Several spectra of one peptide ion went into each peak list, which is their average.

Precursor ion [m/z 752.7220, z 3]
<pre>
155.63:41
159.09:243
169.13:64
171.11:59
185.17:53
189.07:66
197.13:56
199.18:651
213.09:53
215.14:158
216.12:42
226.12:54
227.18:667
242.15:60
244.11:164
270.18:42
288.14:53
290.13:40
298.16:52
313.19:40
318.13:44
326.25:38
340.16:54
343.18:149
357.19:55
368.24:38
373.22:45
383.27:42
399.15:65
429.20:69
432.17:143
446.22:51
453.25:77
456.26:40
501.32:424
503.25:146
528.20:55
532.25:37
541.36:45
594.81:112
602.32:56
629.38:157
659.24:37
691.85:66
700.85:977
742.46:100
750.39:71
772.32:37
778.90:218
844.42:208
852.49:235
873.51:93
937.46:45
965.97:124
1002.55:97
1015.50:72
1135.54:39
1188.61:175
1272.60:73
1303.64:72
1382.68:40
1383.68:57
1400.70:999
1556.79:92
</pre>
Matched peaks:
501.32  y4
629.38  y5
742.46  y6
873.51  y7
1002.55  y8
1188.61  y10
594.81  y10²⁺
1303.64  y11
1400.70  y12
700.85  y12²⁺
750.39  y13²⁺
1556.79  y14
778.90  y14²⁺
844.42  y15²⁺
937.46  y16²⁺
965.97  y17²⁺
1015.50  y18²⁺
227.18  b2
326.25  b3
383.27  b4
1383.68  b13
1382.68  y12-H2O
691.85  y12-H2O²⁺
199.18  a2
169.13  int(VP-CO)
189.07  int(MG)
197.13  int(VP)
213.09  int(PD)
216.12  int(GW-CO)
226.12  int(QP)
242.15  int(LQ)
244.11  int(GW)
270.18  int(LVG)
288.14  int(MGV)
290.13  int(WM-CO)
318.13  int(WM)
343.18  int(VGW)
399.15  int(PDGE)
432.17  int(GWMG)
456.26  int(LVGW)
528.20  int(PDGEE)
659.24  int(PDGEEM)
159.09  imm(W)
Match: LLVGWMGVPDGEEMLQPTRK - 99%
PTMs: none | Calculated mass: 2255.1442 Da | Matched intensity: 83% | Residues the ladder does not order: G11-E12, P17-K20

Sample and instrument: The biological source of the sample is Escherichia coli. These are HCD spectra.